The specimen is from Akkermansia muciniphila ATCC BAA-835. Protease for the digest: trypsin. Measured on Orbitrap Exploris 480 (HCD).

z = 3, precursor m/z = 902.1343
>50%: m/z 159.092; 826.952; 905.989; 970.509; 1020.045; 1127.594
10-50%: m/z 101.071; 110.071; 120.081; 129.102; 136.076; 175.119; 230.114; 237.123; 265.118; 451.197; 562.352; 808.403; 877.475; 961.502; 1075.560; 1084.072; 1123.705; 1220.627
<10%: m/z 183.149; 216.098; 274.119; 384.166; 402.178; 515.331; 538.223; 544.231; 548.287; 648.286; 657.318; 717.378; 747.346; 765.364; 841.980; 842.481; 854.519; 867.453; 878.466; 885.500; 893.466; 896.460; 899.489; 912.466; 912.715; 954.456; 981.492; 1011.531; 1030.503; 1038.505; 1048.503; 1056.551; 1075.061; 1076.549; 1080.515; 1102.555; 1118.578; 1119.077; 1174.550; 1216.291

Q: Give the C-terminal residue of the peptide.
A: Arginine, i.e. R.

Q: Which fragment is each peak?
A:
175.119  y1
515.331  y5
854.519  y8
1123.705  y10
562.352  y10++
826.952  y15++
877.475  y16++
905.989  y17++
970.509  y18++
1020.045  y19++
1084.072  y20++
1127.594  y21++
1220.627  y22++
265.118  b2
451.197  b3
765.364  b6
961.502  y18-H2O++
1011.531  y19-NH3++
1075.061  y20-H2O++
1075.560  y20-NH3++
1118.578  y21-H2O++
1119.077  y21-NH3++
648.286  b5-H2O
747.346  b6-H2O
237.123  a2
216.098  SQ internal
274.119  WS internal
384.166  WSQ-H2O internal
402.178  WSQ internal
101.071  immonium Q
136.076  immonium Y
159.092  immonium W

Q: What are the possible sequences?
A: TYWSQVEGTPSETDLRPLELGGLR (probable)

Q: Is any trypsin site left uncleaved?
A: Missed cleavages: none.

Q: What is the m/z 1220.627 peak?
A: m/z: 1220.627 | Ion: y22++ | Description: the last 22 residues (WSQVEGTPSETDLRPLELGGLR), charge 2+

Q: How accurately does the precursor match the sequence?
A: The error is +11.3 ppm relative to the theoretical m/z of 902.1241.